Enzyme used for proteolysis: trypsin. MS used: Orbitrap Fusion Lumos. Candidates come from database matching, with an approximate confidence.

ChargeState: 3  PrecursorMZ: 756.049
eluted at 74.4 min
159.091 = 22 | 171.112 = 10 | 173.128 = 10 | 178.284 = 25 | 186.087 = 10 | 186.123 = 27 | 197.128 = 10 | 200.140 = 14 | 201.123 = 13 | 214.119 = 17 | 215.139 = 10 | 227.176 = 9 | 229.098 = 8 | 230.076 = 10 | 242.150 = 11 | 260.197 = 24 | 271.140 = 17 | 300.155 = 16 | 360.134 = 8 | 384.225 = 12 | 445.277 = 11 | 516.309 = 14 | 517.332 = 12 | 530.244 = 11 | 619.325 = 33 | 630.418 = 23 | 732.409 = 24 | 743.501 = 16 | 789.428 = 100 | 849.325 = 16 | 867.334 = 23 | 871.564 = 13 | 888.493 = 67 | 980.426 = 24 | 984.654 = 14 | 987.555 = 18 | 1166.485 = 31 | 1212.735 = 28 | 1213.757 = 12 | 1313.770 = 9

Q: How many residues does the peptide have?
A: The peptide has 22 residues.

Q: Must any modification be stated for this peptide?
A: Nope.

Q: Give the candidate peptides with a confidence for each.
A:
- SGETEDTFIADLVVGLCAGQIK [99%]

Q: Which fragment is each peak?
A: 260.197 y2, 445.277 y4, 516.309 y5, 619.325 y6, 732.409 y7, 789.428 y8, 888.493 y9, 987.555 y10, 867.334 b8, 980.426 b9, 1166.485 b11, 849.325 b8-H2O, 171.112 int. GL, 186.087 int. GQ, 242.150 int. QI, 300.155 int. IAD, 360.134 int. CAGQ

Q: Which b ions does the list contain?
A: b8, b9 and b11.